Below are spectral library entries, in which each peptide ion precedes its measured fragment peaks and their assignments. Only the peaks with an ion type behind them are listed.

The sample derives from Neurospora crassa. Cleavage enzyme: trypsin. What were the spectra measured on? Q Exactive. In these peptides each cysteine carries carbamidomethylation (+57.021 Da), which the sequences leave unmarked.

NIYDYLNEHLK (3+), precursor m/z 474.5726
110.072 43 immonium H
129.102 23 y1-H2O
130.086 10 y1-NH3
136.076 100 immonium Y
147.113 15 y1
200.139 56 a2
228.134 9 b2
260.196 7 y2
381.150 9 NEH internal
397.255 9 y3
458.742 10 y7^2+
494.234 6 LNEH internal
640.342 17 y5
753.425 13 y6
916.483 11 y7
Reliability: 0.99

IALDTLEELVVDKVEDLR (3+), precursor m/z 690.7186
102.055 4 immonium E
157.134 64 a2
158.092 3 y1-NH3
175.119 17 y1
185.128 63 b2
187.145 12 TL-CO internal
189.087 3 DT-CO internal
197.129 4 TL-H2O internal
201.123 13 LD-CO internal
213.159 3 LV internal
215.139 15 TL internal
217.082 10 DT internal
229.118 13 LD internal
243.134 13 LE internal
259.092 9 EE internal
271.175 4 y2-NH3
288.203 100 y2
298.213 3 b3
300.155 6 ALD internal
312.155 21 LDT-H2O internal
326.171 4 TLE-H2O internal
330.166 17 LDT internal
344.180 4 TLE internal
354.165 4 LEE-H2O internal
372.176 15 LEE internal
401.204 6 ALDT internal
403.231 7 y3
459.208 6 DTLE internal
471.245 4 EELV internal
473.223 4 TLEE internal
485.262 3 LEEL internal
532.272 7 y4
593.347 4 y10^2+
631.339 11 y5
657.864 4 y11^2+
722.385 6 y12^2+
759.435 28 y6
778.931 4 y13^2+
829.457 4 y14^2+
874.462 25 y7
886.966 5 y15^2+
973.531 43 y8
1072.599 33 y9
1185.682 15 y10
1314.725 10 y11
1443.764 8 y12
Reliability: 0.99

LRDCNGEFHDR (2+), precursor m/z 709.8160
110.071 35 immonium H
175.119 100 y1
253.165 24 b2-NH3
574.268 19 y4
700.802 9 precursor-H2O^2+
701.302 26 precursor-NH3^2+
845.344 24 b7
874.374 8 y7
964.418 6 a8
992.418 10 b8
1034.405 9 y8
1149.427 19 y9
1244.487 32 b10
Reliability: 0.99